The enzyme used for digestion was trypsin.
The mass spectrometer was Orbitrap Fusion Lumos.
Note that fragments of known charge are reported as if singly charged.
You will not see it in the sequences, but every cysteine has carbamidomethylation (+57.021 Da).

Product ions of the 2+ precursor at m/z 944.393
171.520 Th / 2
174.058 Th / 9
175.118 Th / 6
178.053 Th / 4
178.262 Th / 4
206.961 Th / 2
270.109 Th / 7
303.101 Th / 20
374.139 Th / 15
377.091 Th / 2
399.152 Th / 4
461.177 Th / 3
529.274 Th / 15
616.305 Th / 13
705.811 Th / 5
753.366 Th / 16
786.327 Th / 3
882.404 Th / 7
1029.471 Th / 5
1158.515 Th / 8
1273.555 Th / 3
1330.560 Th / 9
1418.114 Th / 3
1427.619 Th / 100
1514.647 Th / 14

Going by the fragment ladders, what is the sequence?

The neutral mass calculated from the precursor m/z 944.393 and charge 2+ is 1886.771 Da.

y series (read from the C-terminus; start 19.018, water plus a proton):
y1 175.118: +156.100 = R
y(n) 529.274: +354.156 = a gap that this step does not resolve
y(n) 616.305: +87.031 = S
y(n) 753.366: +137.061 = H
y(n) 882.404: +129.038 = E
y(n) 1029.471: +147.067 = F
y(n) 1158.515: +129.044 = E
y(n) 1273.555: +115.040 = D
y(n) 1330.560: +57.005 = G
y(n) 1427.619: +97.059 = P
y(n) 1514.647: +87.028 = S
Gap from the last y ion to MH+: 373.13 = a gap that this step does not resolve

Series: b; read from: N-terminus; start: a proton (1.007):
b1 174.058: +173.051 = M with the terminal +42.01
b2 303.101: +129.043 = E
b3 374.139: +71.038 = A
b4 461.177: +87.038 = S

Result: (ac)-MEASPGDEFEHS{354.156}R, incomplete where a mass is shown.

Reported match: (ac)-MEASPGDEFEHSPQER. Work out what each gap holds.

Gap 354.156 -> PQE (354.154)
Total: 1886.774 Da calculated, 1886.771 Da from the precursor.

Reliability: very strong
Peak labels:
175.118  y1
529.274  y4
616.305  y5
753.366  y6
882.404  y7
1029.471  y8
1158.515  y9
1273.555  y10
1330.560  y11
1427.619  y12
1514.647  y13
174.058  b1
303.101  b2
374.139  b3
461.177  b4
270.109  int PGD
399.152  int PGDE